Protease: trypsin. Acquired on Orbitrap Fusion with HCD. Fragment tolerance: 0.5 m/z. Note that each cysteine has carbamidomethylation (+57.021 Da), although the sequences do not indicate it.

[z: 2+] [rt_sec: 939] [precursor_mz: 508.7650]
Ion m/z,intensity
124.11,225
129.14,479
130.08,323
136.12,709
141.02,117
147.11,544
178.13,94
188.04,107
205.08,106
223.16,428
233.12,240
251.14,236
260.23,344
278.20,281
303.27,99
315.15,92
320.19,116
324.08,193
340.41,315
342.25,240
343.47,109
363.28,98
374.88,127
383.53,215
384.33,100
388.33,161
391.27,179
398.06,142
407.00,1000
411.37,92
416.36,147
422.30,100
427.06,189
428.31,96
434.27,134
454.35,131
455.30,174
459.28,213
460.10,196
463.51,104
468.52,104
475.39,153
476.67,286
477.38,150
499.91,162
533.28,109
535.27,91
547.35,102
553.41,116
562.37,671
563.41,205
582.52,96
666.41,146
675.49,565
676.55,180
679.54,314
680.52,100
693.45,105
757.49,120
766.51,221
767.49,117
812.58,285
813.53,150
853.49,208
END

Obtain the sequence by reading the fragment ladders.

The precursor's neutral mass is 1015.515 Da, given m/z 508.7650 and charge 2+.

y ladder as read from the C-terminus, with water plus a proton (19.018) as the base:
y1 147.11: +128.09 = K/Q
y2 260.23: +113.12 = L/I
y3 388.33: +128.10 = K/Q
y4 475.39: +87.06 = S
y5 562.37: +86.98 = S
y6 675.49: +113.12 = L/I
y7 812.58: +137.09 = H
Subtracting the last y ion from MH+: 203.94 = a gap consistent with F + G, or G + M(+15.99)

Reading the b ions from the N-terminus, with a proton (1.007) as the start:
b2 205.08: +204.07 = a gap consistent with F + G, or G + M(+15.99)
b3 342.25: +137.17 = H
b4 455.30: +113.05 = L/I
b? 757.49: +302.19 = an unassigned stretch
Final b -> MH+ less water: 241.02 = a gap consistent with K/Q + L/I

Putting the steps together: [gap 204.07]HLSS(K/Q)L(K/Q). This is not a full sequence. Read L as L or I.

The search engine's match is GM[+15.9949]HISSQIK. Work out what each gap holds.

GM[+15.9949] accounts for the 204.07 gap (calc. 204.057).
Total: 1015.512 Da calculated, 1015.515 Da from the precursor.

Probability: 0.99
Fragment ions: 147.11 is y1, 260.23 is y2, 388.33 is y3, 475.39 is y4, 562.37 is y5, 675.49 is y6, 812.58 is y7, 407.00 is y7^2, 205.08 is b2, 342.25 is b3, 455.30 is b4, 757.49 is b7, 129.14 is y1-18, 324.08 is b3-18, 853.49 is b8-17, 499.91 is precursor-18^2, 563.41 is y5 13C, 676.55 is y6 13C, 813.53 is y7 13C